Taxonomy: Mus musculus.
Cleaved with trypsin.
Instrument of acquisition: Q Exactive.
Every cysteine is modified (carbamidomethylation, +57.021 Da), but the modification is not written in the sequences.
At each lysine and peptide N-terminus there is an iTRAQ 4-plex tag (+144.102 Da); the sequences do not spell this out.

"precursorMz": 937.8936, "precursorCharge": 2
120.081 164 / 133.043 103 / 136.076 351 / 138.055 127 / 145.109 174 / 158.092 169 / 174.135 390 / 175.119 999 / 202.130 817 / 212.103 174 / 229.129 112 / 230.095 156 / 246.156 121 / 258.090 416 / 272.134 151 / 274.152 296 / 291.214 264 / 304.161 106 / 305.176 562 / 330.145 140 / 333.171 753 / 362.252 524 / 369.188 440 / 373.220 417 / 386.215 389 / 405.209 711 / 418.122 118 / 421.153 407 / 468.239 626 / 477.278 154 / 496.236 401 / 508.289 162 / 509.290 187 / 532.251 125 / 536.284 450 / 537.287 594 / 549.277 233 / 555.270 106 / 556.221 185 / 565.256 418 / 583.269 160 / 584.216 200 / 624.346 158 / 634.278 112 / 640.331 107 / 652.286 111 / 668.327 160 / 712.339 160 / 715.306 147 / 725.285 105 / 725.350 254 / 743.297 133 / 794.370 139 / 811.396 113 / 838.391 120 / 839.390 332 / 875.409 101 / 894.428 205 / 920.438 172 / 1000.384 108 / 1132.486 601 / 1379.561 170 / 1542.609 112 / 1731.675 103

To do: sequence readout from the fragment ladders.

Taking the precursor at m/z 937.8936 with its charge of 2+, we get a neutral mass of 1873.773 Da.

The y ions, taken from the C-terminus, build up from water plus a proton (19.018):
y1 175.119: +156.101 = R
y3 386.215: +211.096 = perhaps N + P (order unknown)
y4 549.277: +163.062 = Y
y5 712.339: +163.062 = Y
y6 875.409: +163.070 = Y
y8 1132.486: +257.077 = perhaps C(+57.02) + P (order unknown)
y10 1379.561: +247.075 = perhaps C(+57.02) + S (order unknown)
y11 1542.609: +163.048 = Y
Between the last y ion and the whole peptide (MH+): 332.17 = perhaps G + M, or S + T, after taking off the terminal +144.10 (order unknown)

b ions read from the N-terminal end; the starting point is a proton (1.007):
b1 202.130: +201.123 = G with the terminal +144.10
b2 333.171: +131.041 = M
b3 496.236: +163.065 = Y
b4 583.269: +87.033 = S
b5 743.297: +160.028 = C(+57.02)
b7 1000.384: +257.087 = perhaps C(+57.02) + P, or E + Q (order unknown)

Partial sequence: GMYSC[257.087 Da]YYY[211.096 Da]R.

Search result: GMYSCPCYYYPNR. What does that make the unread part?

Gap 257.087 -> PC(cam) (257.083)
Gap 211.096 -> PN (211.096)
Its calculated mass is 1873.771 Da, and the precursor gives 1873.773.

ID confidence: very high
Peak labels: 175.119: y1; 202.130: b1; 333.171: b2; 468.239: a3; 1132.486: y8; 305.176: a2; 369.188: y3-NH3; 565.256: b4-H2O; 258.090: internal CP; 421.153: internal PCY; 496.236: b3; 174.135: a1; 386.215: y3; 136.076: imm(Y); 549.277: y4; 584.216: internal PCYY; 212.103: internal PN; 145.109: intact tag; 1379.561: y10; 158.092: y1-NH3; 583.269: b4; 712.339: y5; 230.095: internal CP-CO; 272.134: y2-NH3; 715.306: a5; 743.297: b5; 532.251: y4-NH3; 418.122: internal CPC; 1542.609: y11; 1000.384: b7; 555.270: a4; 725.285: b5-H2O; 133.043: imm(C(cam)); 875.409: y6